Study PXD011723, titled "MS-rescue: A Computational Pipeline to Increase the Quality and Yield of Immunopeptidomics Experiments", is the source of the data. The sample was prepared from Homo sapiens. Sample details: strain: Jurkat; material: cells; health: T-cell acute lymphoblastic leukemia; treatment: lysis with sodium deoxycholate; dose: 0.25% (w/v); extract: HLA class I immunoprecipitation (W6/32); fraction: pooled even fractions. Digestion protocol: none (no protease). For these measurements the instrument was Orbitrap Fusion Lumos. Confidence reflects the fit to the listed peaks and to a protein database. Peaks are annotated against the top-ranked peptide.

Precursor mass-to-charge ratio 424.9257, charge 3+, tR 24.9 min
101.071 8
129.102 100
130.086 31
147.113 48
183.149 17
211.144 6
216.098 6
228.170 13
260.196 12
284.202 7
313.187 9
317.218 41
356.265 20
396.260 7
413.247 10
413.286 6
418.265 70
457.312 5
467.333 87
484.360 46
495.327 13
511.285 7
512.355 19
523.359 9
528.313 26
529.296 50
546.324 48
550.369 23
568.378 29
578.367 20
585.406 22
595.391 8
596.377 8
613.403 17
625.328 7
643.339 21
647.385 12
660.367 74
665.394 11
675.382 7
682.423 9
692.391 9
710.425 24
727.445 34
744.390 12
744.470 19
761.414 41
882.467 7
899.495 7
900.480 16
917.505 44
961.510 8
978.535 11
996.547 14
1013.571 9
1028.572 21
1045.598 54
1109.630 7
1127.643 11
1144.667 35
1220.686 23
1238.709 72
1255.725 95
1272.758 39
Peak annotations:
129.102,y1-H2O
660.367,y6
418.265,y4
1045.598,y10
529.296,y5-NH3
546.324,y5
147.113,y1
484.360,a5
917.505,y9
317.218,y3
761.414,y7
1272.758,precursor
1144.667,y11
727.445,b7
130.086,y1-NH3
528.313,y5-H2O
710.425,b7-NH3
585.406,a6
643.339,y6-NH3
1028.572,y10-NH3
356.265,b3
512.355,b5
613.403,b6
900.480,y9-NH3
996.547,b10-NH3
228.170,b2
495.327,b5-NH3
260.196,y2
744.390,y7-NH3
1127.643,y11-NH3
1013.571,b10
596.377,b6-NH3
101.071,imm. Q
595.391,b6-H2O
1109.630,b11-NH3
396.260,b4-NH3
899.495,y9-H2O
216.098,int TN
413.286,b4
211.144,b2-NH3
Putative peptide: KVKGVTNQTGLK (prob. 0.99)
PTMs: none | Precursor mass error: -0.7 ppm | Share of listed intensity explained: 68% | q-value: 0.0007 | Protein match: Probable U3 small nucleolar RNA-associated protein 11 (UTP11, Q9Y3A2) | Position in protein: 178-189 | Organism: Homo sapiens | Precursor neutral mass: 1271.755 Da